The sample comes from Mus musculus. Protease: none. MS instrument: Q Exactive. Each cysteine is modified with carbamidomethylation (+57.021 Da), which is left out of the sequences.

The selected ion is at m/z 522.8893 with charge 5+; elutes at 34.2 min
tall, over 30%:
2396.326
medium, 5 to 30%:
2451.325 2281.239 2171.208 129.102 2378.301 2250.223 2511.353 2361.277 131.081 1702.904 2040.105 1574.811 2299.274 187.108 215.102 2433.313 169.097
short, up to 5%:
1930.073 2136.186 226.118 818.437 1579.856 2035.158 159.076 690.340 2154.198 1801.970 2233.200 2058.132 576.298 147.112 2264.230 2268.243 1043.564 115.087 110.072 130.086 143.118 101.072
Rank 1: VDPQIQKVKSQEREQIKSLNDK, probability 99%
Modified residues: none; Elemental formula: C111H192N34O38; Calculated monoisotopic mass: 2609.4137 Da; Mass error: -1.4 ppm; Backbone bonds with an ion: 11 of 21; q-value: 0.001; Species: Mus musculus; Observed mass: 2609.410 Da; Order taken from the database: S10-K17, S18-D21
Peak labels: 147.112 y1, 576.298 y5, 1574.811 y13, 1702.904 y14, 1801.970 y15, 1930.073 y16, 2058.132 y17, 2171.208 y18, 2299.274 y19, 2396.326 y20, 2511.353 y21, 215.102 b2, 129.102 y1-H2O, 130.086 y1-NH3, 2040.105 y17-H2O, 2154.198 y18-NH3, 2281.239 y19-H2O, 2378.301 y20-H2O, 187.108 a2, 226.118 internal-PQ, 101.072 Imm-Q